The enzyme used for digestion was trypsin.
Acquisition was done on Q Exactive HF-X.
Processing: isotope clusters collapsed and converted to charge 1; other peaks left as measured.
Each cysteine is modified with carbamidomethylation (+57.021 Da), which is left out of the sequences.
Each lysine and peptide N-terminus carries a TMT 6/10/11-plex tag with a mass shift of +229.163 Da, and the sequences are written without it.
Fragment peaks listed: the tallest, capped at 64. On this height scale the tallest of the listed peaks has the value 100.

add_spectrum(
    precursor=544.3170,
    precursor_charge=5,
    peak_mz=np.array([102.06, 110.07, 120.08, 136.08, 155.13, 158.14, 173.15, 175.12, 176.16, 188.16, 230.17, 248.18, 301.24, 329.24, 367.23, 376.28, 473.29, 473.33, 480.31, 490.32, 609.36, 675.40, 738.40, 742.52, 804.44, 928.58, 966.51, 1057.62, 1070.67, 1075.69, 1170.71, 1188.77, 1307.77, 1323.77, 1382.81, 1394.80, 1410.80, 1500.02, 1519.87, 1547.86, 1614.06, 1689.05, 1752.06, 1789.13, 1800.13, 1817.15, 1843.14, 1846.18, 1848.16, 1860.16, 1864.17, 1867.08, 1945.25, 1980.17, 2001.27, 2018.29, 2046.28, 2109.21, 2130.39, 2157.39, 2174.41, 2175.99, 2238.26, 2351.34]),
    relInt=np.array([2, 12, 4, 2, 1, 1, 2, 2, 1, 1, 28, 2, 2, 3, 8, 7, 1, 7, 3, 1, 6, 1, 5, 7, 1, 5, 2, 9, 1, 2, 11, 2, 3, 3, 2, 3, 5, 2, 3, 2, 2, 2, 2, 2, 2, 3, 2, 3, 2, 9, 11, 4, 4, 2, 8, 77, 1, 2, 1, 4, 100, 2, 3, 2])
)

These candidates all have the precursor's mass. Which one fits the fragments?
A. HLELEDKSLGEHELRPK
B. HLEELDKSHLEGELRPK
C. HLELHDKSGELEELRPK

Answer: B

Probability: 99%
Interpreted peaks: immonium E = 102.06; immonium H = 110.07; whole tag = 230.17; b1 = 367.23; y1 = 376.28; y2 = 473.33; b2 = 480.31; b3 = 609.36; b4 = 738.40; y4 = 742.52; y6 = 928.58; b6 = 966.51; y7 = 1057.62; y8 = 1170.71; y9 = 1307.77; b7 = 1323.77; a8 = 1382.81; y10 = 1394.80; b8 = 1410.80; a9 = 1519.87; b9 = 1547.86; y11 = 1752.06; y12 = 1867.08; y13 = 1980.17; y14 = 2109.21; y15 = 2238.26; y16 = 2351.34